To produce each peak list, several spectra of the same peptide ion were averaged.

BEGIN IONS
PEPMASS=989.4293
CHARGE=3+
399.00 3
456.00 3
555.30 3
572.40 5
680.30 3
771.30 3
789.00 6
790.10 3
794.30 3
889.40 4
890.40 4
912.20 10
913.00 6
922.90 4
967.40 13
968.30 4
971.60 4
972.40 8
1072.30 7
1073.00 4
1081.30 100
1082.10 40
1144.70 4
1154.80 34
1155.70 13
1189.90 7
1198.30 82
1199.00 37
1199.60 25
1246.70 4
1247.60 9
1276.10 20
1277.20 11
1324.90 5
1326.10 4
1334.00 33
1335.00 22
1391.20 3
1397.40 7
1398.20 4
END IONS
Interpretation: WNDGVSFPIQSGHGC(+57.02)LGC(+57.02)AENGFWDR [90%]
Modified residues: carbamidomethylation on C15 and carbamidomethylation on C18 | Molecular formula: C129H180N38O40S2 | Monoisotopic mass: 2965.2660 Da | Matched intensity: 56% | Species: Escherichia coli
Explained peaks: 572.40 (b5), 912.20 (y16^2), 1072.30 (y19-H2O^2), 1081.30 (y19^2), 1144.70 (b10), 1154.80 (y9 or y20^2), 1198.30 (y21^2), 1247.60 (y22^2), 1276.10 (y23^2), 1324.90 (y11), 1326.10 (y11 iso1), 1334.00 (y24^2)

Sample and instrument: In terms of species, the sample is from Escherichia coli. Precursor fragmentation: CID. Low-resolution MS/MS; allow 0.5 m/z on fragment masses.